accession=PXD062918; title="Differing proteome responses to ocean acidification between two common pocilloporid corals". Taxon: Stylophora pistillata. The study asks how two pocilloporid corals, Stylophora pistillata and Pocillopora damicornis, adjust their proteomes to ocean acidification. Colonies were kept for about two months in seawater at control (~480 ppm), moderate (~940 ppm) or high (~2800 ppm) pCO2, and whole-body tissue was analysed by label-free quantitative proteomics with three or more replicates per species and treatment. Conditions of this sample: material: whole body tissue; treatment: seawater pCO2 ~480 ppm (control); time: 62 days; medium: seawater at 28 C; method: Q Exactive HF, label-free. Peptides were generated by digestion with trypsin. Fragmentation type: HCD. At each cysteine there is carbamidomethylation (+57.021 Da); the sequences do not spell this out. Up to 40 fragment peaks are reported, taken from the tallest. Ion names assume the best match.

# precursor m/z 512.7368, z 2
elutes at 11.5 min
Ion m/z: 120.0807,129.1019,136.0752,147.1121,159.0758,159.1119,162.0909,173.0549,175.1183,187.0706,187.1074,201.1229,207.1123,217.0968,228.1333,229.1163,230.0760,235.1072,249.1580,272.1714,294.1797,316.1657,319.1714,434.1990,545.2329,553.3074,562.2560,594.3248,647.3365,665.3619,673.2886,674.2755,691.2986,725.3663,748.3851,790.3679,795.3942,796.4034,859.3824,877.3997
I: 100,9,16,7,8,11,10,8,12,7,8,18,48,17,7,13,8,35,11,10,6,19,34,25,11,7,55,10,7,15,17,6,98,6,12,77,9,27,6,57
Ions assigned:
immonium F 120.0807
internal-SV-CO 159.1119
y1 175.1183
internal-SV 187.1074
internal-VE-CO 201.1229
a2 207.1123
b2-H2O 217.0968
internal-VE 229.1163
b2 235.1072
b3-H2O 316.1657
y3 319.1714
y4 434.1990
y5-NH3 545.2329
y5 562.2560
y6-H2O 673.2886
y6-NH3 674.2755
y6 691.2986
y7 790.3679
y8-H2O 859.3824
y8 877.3997
Possible sequences:
1) FSVEQDSGR - secure, 99%
PTMs: none
Elemental formula: C42H65N13O17
Monoisotopic mass: 1023.4621 Da
Bond coverage: 7 of 8
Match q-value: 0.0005
Protein's organism: Stylophora pistillata
Observed mass: 1023.459 Da
Residues whose order the peaks leave open: S7-G8